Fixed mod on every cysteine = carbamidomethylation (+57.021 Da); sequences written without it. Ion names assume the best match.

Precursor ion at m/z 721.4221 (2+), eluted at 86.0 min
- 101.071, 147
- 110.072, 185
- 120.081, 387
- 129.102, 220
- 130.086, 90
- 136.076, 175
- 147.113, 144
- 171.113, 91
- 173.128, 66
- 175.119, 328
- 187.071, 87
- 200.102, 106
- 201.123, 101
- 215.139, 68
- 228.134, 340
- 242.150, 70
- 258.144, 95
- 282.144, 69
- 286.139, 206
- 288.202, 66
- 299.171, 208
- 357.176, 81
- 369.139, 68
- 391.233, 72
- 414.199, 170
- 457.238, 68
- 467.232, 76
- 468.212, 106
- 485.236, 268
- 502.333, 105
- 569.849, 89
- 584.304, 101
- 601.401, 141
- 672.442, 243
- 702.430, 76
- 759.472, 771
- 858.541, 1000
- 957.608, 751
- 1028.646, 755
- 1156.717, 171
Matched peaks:
| m/z | ion |
|---|---|
| 175.119 | y(1) +R |
| 288.202 | y(2) +L |
| 502.333 | y(4) +TL |
| 601.401 | y(5) +V |
| 672.442 | y(6) +A |
| 759.472 | y(7) +S |
| 858.541 | y(8) +V |
| 957.608 | y(9) +V |
| 1028.646 | y(10) +A |
| 1156.717 | y(11) +Q |
| 187.071 | b(2) +AD |
| 286.139 | b(3) +V |
| 414.199 | b(4) +Q |
| 485.236 | b(5) +A |
| 584.304 | b(6) +V |
| 569.849 | y(11)-H2O^2 |
| 468.212 | b(5)-NH3 |
| 258.144 | a(3) |
| 457.238 | a(5) |
| 171.113 | AV internal |
| 173.128 | VT-CO internal |
| 200.102 | QA internal |
| 201.123 | VT internal |
| 215.139 | TL internal |
| 228.134 | VQ internal |
| 299.171 | VQA internal |
| 101.071 | immonium Q |
Candidates, best first:
  ADVQAVVSAVTLLR, firm
Formula: C63H112N18O20; Share of listed intensity explained: 80%; Cleavages seen: 11 of 13; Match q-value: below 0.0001; Taxon: Homo sapiens; Neutral mass: 1440.830 Da; Residues whose order the peaks leave open: A1-D2, T11-L12

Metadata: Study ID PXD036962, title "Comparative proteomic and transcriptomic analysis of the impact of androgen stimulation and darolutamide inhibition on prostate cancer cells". Sample source (organism): Homo sapiens. Sample conditions: strain: VCaP; material: prostate cancer cell line. The digest was prepared with trypsin. The instrument in this experiment was Q Exactive Plus; ions were fragmented by HCD.